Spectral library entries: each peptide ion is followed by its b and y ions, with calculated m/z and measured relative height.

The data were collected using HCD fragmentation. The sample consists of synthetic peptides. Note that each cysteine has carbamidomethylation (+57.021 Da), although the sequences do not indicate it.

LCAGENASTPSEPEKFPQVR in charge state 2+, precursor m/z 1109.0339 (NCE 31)
[175.119, 14] (y1);
[274.122, 16] (b2);
[345.159, 5] (b3);
[402.181, 5] (b4);
[499.299, 52] (y4);
[531.223, 6] (b5);
[645.266, 8] (b6);
[646.367, 21] (y5);
[657.346, 10] (y11²⁺);
[716.303, 11] (b7);
[774.462, 11] (y6);
[803.335, 5] (b8);
[936.958, 6] (y17²⁺);
[972.477, 10] (y18²⁺);
[1000.557, 59] (y8);
[1052.492, 6] (y19²⁺);
[1129.600, 7] (y9);
[1216.632, 7] (y10);
[1313.685, 100] (y11);
[1414.733, 15] (y12);
[1501.765, 27] (y13);
[1572.802, 12] (y14);
[1686.845, 12] (y15);
[1718.769, 4] (b16)

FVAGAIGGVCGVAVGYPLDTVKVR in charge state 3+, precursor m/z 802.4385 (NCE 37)
[175.119, 47] (y1);
[247.144, 37] (b2);
[274.187, 7] (y2);
[318.181, 6] (b3);
[402.282, 10] (y3);
[446.240, 15] (b5);
[464.285, 26] (y8²⁺);
[602.398, 54] (y5);
[717.425, 19] (y6);
[772.435, 6] (b9);
[830.509, 10] (y7);
[927.562, 100] (y8);
[989.487, 9] (b11);
[1090.625, 17] (y9);
[1147.647, 95] (y10);
[1246.715, 30] (y11);
[1317.753, 47] (y12);
[1473.842, 12] (y14);
[1633.873, 11] (y15)

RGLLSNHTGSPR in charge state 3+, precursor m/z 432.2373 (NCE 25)
[175.119, 4] (y1);
[259.140, 1] (y5²⁺);
[272.172, 3] (y2);
[327.214, 1] (b3);
[327.670, 24] (y6²⁺);
[359.204, 3] (y3);
[384.691, 5] (y7²⁺);
[389.720, 46] (b7²⁺);
[416.225, 86] (y4);
[428.207, 2] (y8²⁺);
[440.243, 40] (b8²⁺);
[440.298, 5] (b4);
[468.754, 1] (b9²⁺);
[512.270, 4] (b10²⁺);
[517.273, 100] (y5);
[527.330, 8] (b5);
[560.797, 4] (b11²⁺);
[569.802, 3] (y11²⁺);
[641.373, 87] (b6);
[654.332, 6] (y6);
[778.432, 3] (b7)

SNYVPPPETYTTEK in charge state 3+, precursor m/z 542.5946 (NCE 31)
[147.113, 34] (y1);
[202.082, 100] (b2);
[276.155, 8] (y2);
[365.146, 99] (b3);
[464.214, 54] (b4);
[533.259, 19] (y9²⁺);
[561.267, 54] (b5);
[581.785, 13] (y10²⁺);
[641.314, 10] (y5);
[658.320, 26] (b6);
[742.362, 7] (y6);
[871.404, 6] (y7);
[968.457, 17] (y8);
[985.463, 5] (b9);
[1065.510, 5] (y9);
[1162.563, 6] (y10)

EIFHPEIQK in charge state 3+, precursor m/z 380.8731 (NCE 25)
[147.113, 5] (y1);
[243.134, 1] (b2);
[275.171, 5] (y2);
[307.679, 14] (y5²⁺);
[376.208, 39] (y6²⁺);
[388.255, 6] (y3);
[449.743, 66] (y7²⁺);
[506.285, 3] (y8²⁺);
[517.298, 6] (y4);
[614.351, 100] (y5);
[624.314, 3] (b5);
[751.410, 1] (y6);
[753.357, 1] (b6)

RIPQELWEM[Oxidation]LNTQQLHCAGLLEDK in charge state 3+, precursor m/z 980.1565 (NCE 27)
[147.113, 100] (y1);
[262.140, 79] (y2);
[270.192, 49] (b2);
[391.182, 40] (y3);
[521.753, 48] (y9²⁺);
[526.780, 41] (b8²⁺);
[600.298, 64] (b9²⁺);
[624.346, 33] (b5);
[674.372, 27] (y6);
[737.430, 50] (b6);
[745.409, 67] (y7);
[905.440, 42] (y8);
[948.985, 42] (b15²⁺);
[1042.499, 89] (y9);
[1052.552, 34] (b8);
[1161.560, 51] (b19²⁺);
[1218.102, 78] (b20²⁺);
[1274.644, 51] (b21²⁺);
[1339.165, 57] (b22²⁺);
[1396.678, 40] (b23²⁺)

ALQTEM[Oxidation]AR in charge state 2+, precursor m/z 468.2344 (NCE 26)
[175.119, 30] (y1);
[185.128, 43] (b2);
[246.156, 9] (y2);
[376.174, 20] (y6²⁺);
[393.191, 21] (y3);
[522.234, 25] (y4);
[623.282, 100] (y5);
[751.340, 91] (y6)

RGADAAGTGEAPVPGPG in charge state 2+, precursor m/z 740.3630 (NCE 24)
[173.092, 19] (y2);
[230.114, 5] (y3);
[327.166, 100] (y4);
[400.194, 1] (b4);
[426.235, 1] (y5);
[443.704, 1] (b10²⁺);
[471.231, 1] (b5);
[479.223, 2] (b11²⁺);
[523.287, 3] (y6);
[527.749, 2] (b12²⁺);
[542.268, 1] (b6);
[577.283, 1] (b13²⁺);
[594.325, 1] (y7);
[599.290, 1] (b7);
[625.810, 1] (b14²⁺);
[654.321, 1] (b15²⁺);
[700.337, 1] (b8);
[702.847, 1] (b16²⁺);
[757.359, 1] (b9);
[780.389, 1] (y9);
[881.436, 1] (y10);
[886.401, 2] (b10);
[938.458, 1] (y11);
[957.438, 7] (b11);
[1009.495, 1] (y12);
[1054.491, 1] (b12);
[1153.560, 73] (b13);
[1307.634, 3] (b15)

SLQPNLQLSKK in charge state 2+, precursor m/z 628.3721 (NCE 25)
[147.113, 3] (y1);
[201.123, 27] (b2);
[275.208, 2] (y2);
[302.195, 1] (y5²⁺);
[329.182, 25] (b3);
[362.240, 4] (y3);
[415.758, 1] (y7²⁺);
[426.235, 1] (b4);
[464.285, 16] (y8²⁺);
[475.324, 3] (y4);
[528.314, 22] (y9²⁺);
[540.278, 1] (b5);
[584.856, 2] (y10²⁺);
[603.382, 3] (y5);
[653.362, 2] (b6);
[716.466, 1] (y6);
[830.509, 2] (y7);
[894.504, 1] (b8);
[927.562, 100] (y8);
[981.536, 1] (b9);
[1055.621, 6] (y9);
[1109.631, 1] (b10)

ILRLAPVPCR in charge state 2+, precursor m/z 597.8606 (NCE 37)
[175.119, 100] (y1);
[227.175, 22] (b2);
[332.729, 12] (b6²⁺);
[382.263, 5] (b7²⁺);
[383.277, 26] (b3);
[432.202, 37] (y3);
[484.777, 17] (y8²⁺);
[496.361, 7] (b4);
[541.319, 15] (y9²⁺);
[567.398, 18] (b5);
[628.324, 95] (y5);
[664.450, 9] (b6);
[699.361, 60] (y6);
[763.519, 83] (b7);
[812.445, 77] (y7);
[1020.602, 11] (b9)

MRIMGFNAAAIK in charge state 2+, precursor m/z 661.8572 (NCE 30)
[147.113, 46] (y1);
[260.197, 36] (y2);
[288.149, 6] (b2);
[331.234, 16] (y3);
[402.271, 4] (y4);
[425.707, 13] (b7²⁺);
[461.225, 47] (b8²⁺);
[496.744, 28] (b9²⁺);
[532.262, 13] (b10²⁺);
[589.295, 1] (b5);
[736.363, 4] (b6);
[791.441, 2] (y8);
[850.406, 12] (b7);
[921.443, 18] (b8);
[922.482, 9] (y9);
[992.480, 30] (b9);
[1063.518, 100] (b10);
[1176.602, 36] (b11)

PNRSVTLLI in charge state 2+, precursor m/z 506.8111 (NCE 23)
[132.102, 100] (y1);
[245.186, 34] (y2);
[328.180, 4] (b6²⁺);
[384.722, 43] (b7²⁺);
[441.264, 57] (b8²⁺);
[554.305, 7] (b5);
[655.352, 12] (b6);
[768.436, 79] (b7);
[881.520, 22] (b8)

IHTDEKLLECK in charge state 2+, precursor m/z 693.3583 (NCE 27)
[147.113, 37] (y1);
[251.150, 92] (b2);
[307.143, 36] (y2);
[352.198, 14] (b3);
[436.186, 11] (y3);
[568.287, 14] (y9²⁺);
[620.306, 12] (b10²⁺);
[636.816, 98] (y10²⁺);
[1034.519, 25] (y8);
[1079.573, 18] (b9);
[1135.566, 100] (y9)